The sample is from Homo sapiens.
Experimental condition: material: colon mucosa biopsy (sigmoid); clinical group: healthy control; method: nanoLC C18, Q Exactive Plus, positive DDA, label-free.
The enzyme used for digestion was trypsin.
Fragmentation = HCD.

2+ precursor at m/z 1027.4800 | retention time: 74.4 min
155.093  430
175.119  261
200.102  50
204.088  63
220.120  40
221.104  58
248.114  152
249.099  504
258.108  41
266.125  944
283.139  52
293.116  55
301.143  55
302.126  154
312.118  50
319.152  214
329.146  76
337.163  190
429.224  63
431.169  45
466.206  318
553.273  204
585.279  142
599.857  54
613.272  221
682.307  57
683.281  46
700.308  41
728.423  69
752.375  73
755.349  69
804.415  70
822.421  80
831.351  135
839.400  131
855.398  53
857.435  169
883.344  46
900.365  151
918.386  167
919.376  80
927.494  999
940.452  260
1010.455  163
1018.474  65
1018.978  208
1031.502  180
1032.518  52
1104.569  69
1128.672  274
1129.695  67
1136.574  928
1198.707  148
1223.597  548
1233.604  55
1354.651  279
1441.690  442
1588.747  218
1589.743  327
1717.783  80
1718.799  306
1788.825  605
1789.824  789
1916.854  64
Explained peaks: y1 (175.119), y5 (553.273), y7 (752.375), y8 (839.400), y9 (940.452), y11 (1136.574), y12 (1223.597), y13 (1354.651), y14 (1441.690), y15 (1588.747), y16 (1717.783), y17 (1788.825), y18 (1916.854), b2 (266.125), b3 (337.163), b4 (466.206), b5 (613.272), b6 (700.308), b7 (831.351), b8 (918.386), b2-18 (248.114), b2-17 (249.099), b3-18 (319.152), b6-18 (682.307), b6-17 (683.281), b8-18 (900.365), a5 (585.279), p-18^2 (1018.474), p-17^2 (1018.978), internal-QA (200.102), internal-QAE (329.146), y15+i (1589.743), y17+i (1789.824)
Peptide: HQAEFSMSPVTSAQGGTYR
Probability correct: 0.99
PTMs: none | Chemical formula: C87H132N26O30S | Theoretical neutral mass: 2052.9323 Da | Error: +6.4 ppm | Matched intensity: 68% | Cleavages seen: 13 of 18 | From protein: Leukocyte immunoglobulin-like receptor subfamily B member 5 (LILRB5, O75023) | Order not fixed by the main ion series: P9-V10, A13-Q14, G15-Y18